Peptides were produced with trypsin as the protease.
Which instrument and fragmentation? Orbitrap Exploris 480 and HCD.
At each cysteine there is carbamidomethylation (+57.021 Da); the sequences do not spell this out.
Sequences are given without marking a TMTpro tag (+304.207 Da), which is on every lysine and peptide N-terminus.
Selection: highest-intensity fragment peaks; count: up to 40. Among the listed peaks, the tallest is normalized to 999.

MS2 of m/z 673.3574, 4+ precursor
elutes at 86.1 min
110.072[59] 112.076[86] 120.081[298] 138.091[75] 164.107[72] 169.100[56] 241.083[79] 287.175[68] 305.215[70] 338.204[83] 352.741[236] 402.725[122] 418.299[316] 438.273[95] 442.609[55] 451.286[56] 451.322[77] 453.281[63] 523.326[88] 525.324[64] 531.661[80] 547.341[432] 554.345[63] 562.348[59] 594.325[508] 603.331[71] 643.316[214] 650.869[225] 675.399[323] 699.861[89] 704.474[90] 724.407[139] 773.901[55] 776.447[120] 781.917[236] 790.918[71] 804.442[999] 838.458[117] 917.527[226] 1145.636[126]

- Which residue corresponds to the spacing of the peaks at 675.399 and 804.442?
  Gap 129.043: glutamate (E), residue mass 129.043.

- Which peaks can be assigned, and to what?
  {"804.442": "b4", "594.325": "y8-H3PO4++", "547.341": "b2", "675.399": "b3", "418.299": "b1", "120.081": "immonium F", "352.741": "y3++", "781.917": "y11-H3PO4++", "917.527": "b5", "650.869": "y9-H3PO4++", "643.316": "y8++", "724.407": "y10-H3PO4++", "1145.636": "b7", "776.447": "a4", "838.458": "y12-H3PO4++", "704.474": "y3", "699.861": "y9++", "451.322": "y1", "305.215": "tag ion"}

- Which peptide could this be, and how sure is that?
  LEQEILDFIGNNES(ph)PRK
Chance of being right: 0.99
Could also be: -

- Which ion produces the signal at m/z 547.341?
  The ion at m/z 547.341 is b2, corresponding to the first 2 residues (LE), charge 1+.

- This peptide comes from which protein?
  R3H domain-containing protein 1 (R3HDM1, Q15032), residues 174 to 190.

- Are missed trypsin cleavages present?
  1 altogether: after R16.

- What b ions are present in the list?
  b1, b2, b3, b4, b5 and b7.